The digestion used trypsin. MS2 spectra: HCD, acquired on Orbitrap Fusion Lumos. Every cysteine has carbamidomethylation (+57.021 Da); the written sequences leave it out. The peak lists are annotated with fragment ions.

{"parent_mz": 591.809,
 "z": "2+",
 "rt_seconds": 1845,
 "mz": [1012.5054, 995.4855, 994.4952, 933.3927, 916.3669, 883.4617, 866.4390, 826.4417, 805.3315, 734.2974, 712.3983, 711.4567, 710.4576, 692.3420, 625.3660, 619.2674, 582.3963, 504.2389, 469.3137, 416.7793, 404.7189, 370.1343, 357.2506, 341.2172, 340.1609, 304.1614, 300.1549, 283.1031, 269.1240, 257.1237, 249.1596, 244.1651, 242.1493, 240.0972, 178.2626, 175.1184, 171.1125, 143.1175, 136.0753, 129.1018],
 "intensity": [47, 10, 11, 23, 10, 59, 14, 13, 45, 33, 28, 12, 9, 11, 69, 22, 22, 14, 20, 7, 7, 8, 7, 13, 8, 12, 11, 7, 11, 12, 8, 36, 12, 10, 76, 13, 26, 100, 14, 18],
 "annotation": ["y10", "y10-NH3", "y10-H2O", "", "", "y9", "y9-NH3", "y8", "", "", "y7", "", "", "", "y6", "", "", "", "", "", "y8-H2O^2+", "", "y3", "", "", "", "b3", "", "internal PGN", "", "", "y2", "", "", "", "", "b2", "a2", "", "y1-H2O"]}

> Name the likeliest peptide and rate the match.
{"GIEGNSPGNLPK": "confident"}
Probably co-isolated: KIQVLQQQADDAEER (3+), giving 175.1184 y1, 304.1614 y2, 469.3137 b4, 504.2389 y4, 582.3963 b5, 619.2674 y5, 710.4576 b6, 734.2974 y6, 805.3315 y7, 933.3927 y8